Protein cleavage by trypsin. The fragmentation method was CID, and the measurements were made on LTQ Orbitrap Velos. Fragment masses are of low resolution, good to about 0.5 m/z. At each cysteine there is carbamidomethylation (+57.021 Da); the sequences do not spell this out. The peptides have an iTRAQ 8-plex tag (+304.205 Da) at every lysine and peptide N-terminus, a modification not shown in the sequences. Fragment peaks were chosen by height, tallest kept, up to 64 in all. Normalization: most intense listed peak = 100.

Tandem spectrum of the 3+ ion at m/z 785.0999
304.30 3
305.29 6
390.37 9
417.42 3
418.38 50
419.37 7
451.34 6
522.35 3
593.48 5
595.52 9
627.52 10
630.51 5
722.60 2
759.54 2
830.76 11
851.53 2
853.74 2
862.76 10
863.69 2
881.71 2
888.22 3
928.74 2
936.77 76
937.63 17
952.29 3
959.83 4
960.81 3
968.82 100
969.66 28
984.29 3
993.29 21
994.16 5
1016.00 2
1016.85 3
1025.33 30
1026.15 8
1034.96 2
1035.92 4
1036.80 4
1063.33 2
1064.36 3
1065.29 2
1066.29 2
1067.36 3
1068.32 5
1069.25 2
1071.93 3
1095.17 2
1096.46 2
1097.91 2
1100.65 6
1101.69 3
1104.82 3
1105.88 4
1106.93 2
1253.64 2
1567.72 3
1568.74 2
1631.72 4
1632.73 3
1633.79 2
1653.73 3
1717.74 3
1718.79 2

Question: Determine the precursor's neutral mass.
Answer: It is 2352.278 Da, since (m/z − 1.00728) × 3 gives that value.

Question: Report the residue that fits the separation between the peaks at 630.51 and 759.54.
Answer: They sit 129.03 apart, and that matches glutamate (E) (residue mass 129.04).

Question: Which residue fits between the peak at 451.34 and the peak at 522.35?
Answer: The peaks are 71.01 apart, matching alanine (A) with residue mass 71.04.

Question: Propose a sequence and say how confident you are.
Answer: IPDEIIDM(ox)VREEAAK (confidence 99%)

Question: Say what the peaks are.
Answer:
  390.37 a1
  418.38 b1
  419.37 b1 isotope
  451.34 y1
  522.35 y2
  593.48 y3
  627.52 y8 2+
  630.51 b3
  722.60 y4
  759.54 b4
  851.53 y5
  862.76 y12 2+
  952.29 b14 2+
  968.82 y14 2+
  1100.65 b7
  1101.69 b7 isotope
  1253.64 y8

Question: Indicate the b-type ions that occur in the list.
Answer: b1, b3, b4, b7 and b14.

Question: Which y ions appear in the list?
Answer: y1, y2, y3, y4, y5, y8, y12 and y14.

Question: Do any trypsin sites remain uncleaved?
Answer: Uncut after R10; total 1.